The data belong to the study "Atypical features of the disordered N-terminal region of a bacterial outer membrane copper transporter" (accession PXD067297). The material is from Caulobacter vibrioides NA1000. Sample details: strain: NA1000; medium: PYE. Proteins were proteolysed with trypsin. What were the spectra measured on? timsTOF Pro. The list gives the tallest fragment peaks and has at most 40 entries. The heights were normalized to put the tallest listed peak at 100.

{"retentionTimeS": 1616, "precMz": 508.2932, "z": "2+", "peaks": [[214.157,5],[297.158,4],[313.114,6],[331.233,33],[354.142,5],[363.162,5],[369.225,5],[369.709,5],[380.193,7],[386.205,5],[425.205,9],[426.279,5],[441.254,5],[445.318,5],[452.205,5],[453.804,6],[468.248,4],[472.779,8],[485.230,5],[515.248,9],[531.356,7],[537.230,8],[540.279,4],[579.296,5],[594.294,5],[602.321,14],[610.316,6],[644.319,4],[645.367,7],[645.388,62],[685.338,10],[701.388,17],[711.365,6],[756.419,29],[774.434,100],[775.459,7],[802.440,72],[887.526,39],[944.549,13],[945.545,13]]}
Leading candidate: AGLENSIALK [50%]; AGIENSIALK [50%]
Fragment matches for the first candidate: a3 214.157; y3 331.233; int(NSIA) 386.205; y9 2+ 472.779; b5 485.230; y5 531.356; y6 645.388; b7 685.338; y7-H2O 756.419; y7 774.434; y8 887.526; y9 944.549; y9 iso1 945.545